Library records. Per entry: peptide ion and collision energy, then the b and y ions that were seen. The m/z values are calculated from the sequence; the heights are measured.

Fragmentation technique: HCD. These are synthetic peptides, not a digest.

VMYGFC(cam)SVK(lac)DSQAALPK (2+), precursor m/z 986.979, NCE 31
147.113 224 y1
231.116 444 b2
244.166 999 y2
357.250 63 y3
394.180 36 b3
415.224 7 y8 2+
428.287 90 y4
451.201 178 b4
499.324 100 y5
598.269 78 b5
627.382 22 y6
714.414 207 y7
808.858 15 b14 2+
829.441 107 y8
871.925 28 y15 2+
1029.557 95 y9
1128.626 32 y10
1215.658 215 y11
1579.778 15 y14

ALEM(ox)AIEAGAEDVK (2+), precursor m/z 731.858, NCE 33
147.113 212 y1
185.128 448 b2
246.181 288 y2
314.171 347 b3
361.208 170 y3
461.206 263 b4
490.251 141 y4
532.244 265 b5
561.288 86 y5
575.276 19 y11 2+
618.309 502 y6
689.346 661 y7
774.370 31 b7
818.389 999 y8
902.429 27 b9
931.473 719 y9
1002.510 648 y10
1149.546 230 y11
1278.588 107 y12

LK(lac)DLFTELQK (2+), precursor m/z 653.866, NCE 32
147.113 334 y1
275.171 114 y2
314.207 504 b2
388.255 251 y3
429.234 535 b3
439.753 10 y7 2+
497.266 4 y8 2+
516.784 7 b8 2+
517.298 86 y4
542.318 52 b4
597.324 79 y9 2+
618.346 258 y5
689.387 16 b5
765.414 334 y6
790.435 8 b6
878.498 200 y7
919.477 30 b7
993.525 999 y8
1032.561 19 b8
1193.641 152 y9

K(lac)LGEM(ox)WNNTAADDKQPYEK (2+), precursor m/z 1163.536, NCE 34
147.113 64 y1
276.155 138 y2
314.207 147 b2
371.229 140 b3
439.219 141 y3
500.271 107 b4
536.271 999 y4
647.307 142 b5
792.425 134 y6
907.452 120 y7
1093.516 116 y9
1164.553 648 y10
1493.687 95 y13

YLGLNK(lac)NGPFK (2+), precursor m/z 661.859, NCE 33
147.113 109 y1
277.155 231 b2
294.181 29 y2
334.176 247 b3
391.234 116 y3
438.732 23 y7 2+
447.260 7 b4
448.255 270 y4
495.274 23 y8 2+
515.272 14 b9 2+
562.298 213 y5
580.327 26 y10 2+
762.414 144 y6
875.462 11 b7
876.457 392 y7
989.541 112 y8
1029.536 144 b9
1046.563 999 y9
1159.647 106 y10

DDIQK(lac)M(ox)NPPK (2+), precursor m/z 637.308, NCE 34
147.113 134 y1
231.061 225 b2
244.166 353 y2
341.218 999 y3
344.145 145 b3
401.710 10 y6 2+
455.261 165 y4
465.739 85 y7 2+
472.204 39 b4
522.281 40 y8 2+
602.297 263 y5
672.320 78 b5
802.413 456 y6
819.355 29 b6
930.471 340 y7
933.398 11 b7
1030.451 9 b8
1043.555 45 y8

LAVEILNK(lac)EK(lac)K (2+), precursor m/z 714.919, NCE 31
147.113 273 y1
185.128 999 b2
284.197 366 b3
347.229 269 y2
395.719 2 y5 2+
413.239 557 b4
452.261 41 y6 2+
476.271 199 y3
508.803 41 y7 2+
526.324 150 b5
622.858 40 y9 2+
639.408 54 b6
658.377 68 y10 2+
676.388 200 y4
790.430 594 y5
903.515 780 y6
953.567 14 b8
1016.599 511 y7
1145.641 505 y8
1244.710 226 y9
1282.725 1 b10
1315.747 91 y10

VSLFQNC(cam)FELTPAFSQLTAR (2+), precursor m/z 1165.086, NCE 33
175.119 142 y1
246.156 32 y2
300.192 63 b3
347.204 74 y3
460.288 31 y4
575.319 34 b5
675.378 133 y6
689.362 34 b6
822.447 74 y7
893.484 33 y8
990.537 999 y9
1091.584 371 y10
1204.668 260 y11
1333.711 198 y12
1480.779 228 y13
1640.810 130 y14
1754.853 140 y15
1882.912 35 y16